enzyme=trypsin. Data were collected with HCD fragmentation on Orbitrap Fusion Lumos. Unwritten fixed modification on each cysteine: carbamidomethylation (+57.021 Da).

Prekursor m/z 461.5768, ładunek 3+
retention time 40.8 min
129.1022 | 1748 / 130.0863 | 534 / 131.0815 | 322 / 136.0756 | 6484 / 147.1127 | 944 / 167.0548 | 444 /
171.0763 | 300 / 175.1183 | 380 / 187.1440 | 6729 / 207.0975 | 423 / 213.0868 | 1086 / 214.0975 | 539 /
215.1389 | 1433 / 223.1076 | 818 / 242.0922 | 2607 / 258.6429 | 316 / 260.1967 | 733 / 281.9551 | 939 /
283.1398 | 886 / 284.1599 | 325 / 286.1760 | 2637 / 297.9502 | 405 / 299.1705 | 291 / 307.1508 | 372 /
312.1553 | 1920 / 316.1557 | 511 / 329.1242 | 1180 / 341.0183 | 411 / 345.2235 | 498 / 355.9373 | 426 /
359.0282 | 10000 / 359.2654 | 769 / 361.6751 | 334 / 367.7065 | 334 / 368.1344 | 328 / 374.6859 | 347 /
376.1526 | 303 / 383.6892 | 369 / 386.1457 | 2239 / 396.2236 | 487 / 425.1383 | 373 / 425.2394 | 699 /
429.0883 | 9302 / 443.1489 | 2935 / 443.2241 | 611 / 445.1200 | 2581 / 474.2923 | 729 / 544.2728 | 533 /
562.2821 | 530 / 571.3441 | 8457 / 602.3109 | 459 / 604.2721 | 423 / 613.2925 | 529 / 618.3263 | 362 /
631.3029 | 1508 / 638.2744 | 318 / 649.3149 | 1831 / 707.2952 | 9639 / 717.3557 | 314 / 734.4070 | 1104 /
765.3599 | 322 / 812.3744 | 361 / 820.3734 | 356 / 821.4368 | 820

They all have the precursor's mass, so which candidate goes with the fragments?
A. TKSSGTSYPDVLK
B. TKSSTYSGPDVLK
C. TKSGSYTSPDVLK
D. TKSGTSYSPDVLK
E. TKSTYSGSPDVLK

A - TKSSGTSYPDVLK. Matched ions (b and y): 12 for A, 7 for B, 7 for C, 9 for D and 7 for E.

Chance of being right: 0.99
Ion assignments:
147.1127 y_1+
260.1967 y_2+
359.2654 y_3+
474.2923 y_4+
571.3441 y_5+
286.1760 y_5++
734.4070 y_6+
367.7065 y_6++
821.4368 y_7+
562.2821 b_6+
649.3149 b_7+
812.3744 b_8+
129.1022 y_1-H2O+
130.0863 y_1-NH3+
299.1705 b_3-H2O+
443.2241 b_5-H2O+
544.2728 b_6-H2O+
631.3029 b_7-H2O+
316.1557 b_7-H2O++
312.1553 int(PDV)
376.1526 int(YPD)
425.2394 int(PDVL)
136.0756 immonium Y